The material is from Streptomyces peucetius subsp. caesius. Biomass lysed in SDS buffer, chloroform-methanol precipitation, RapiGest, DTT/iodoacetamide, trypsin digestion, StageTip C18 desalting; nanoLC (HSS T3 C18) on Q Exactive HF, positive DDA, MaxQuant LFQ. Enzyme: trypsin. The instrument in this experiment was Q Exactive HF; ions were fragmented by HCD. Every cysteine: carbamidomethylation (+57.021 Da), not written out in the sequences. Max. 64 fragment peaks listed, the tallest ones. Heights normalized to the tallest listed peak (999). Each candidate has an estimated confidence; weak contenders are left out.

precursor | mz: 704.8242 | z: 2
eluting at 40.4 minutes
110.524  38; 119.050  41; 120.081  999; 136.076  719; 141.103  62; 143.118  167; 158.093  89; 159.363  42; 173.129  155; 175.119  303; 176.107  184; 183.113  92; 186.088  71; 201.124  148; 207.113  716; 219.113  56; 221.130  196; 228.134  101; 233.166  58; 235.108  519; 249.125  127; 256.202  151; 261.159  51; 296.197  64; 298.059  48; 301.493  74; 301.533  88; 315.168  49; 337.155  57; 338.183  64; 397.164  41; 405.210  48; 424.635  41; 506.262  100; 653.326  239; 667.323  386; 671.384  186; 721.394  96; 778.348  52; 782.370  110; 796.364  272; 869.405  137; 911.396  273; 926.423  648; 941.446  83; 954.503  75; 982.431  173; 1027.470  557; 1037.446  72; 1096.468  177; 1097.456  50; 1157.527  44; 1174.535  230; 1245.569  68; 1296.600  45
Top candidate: YAFTGSEFTTER - 0.99
Chemical formula: C63H89N15O22
Monoisotopic mass: 1407.6307 Da
Backbone bonds with an ion: 10 of 11
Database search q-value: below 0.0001
From protein: TerD family protein (OGH68_24290, A0ABY6IBB1)
Location: 126-137
Species: Streptomyces peucetius
Measured neutral mass: 1407.634 Da
Fragment assignments: y1 +R (175.119) | y3 +TE (405.210) | y4 +T (506.262) | y5 +F (653.326) | y6 +E (782.370) | y7 +S (869.405) | y8 +G (926.423) | y9 +T (1027.470) | y10 +F (1174.535) | y11 +A (1245.569) | b2 +YA (235.108) | y1-NH3 (158.093) | a2 (207.113) | int AF (219.113) | int FT-CO (221.130) | int FT (249.125) | immonium F (120.081) | immonium Y (136.076)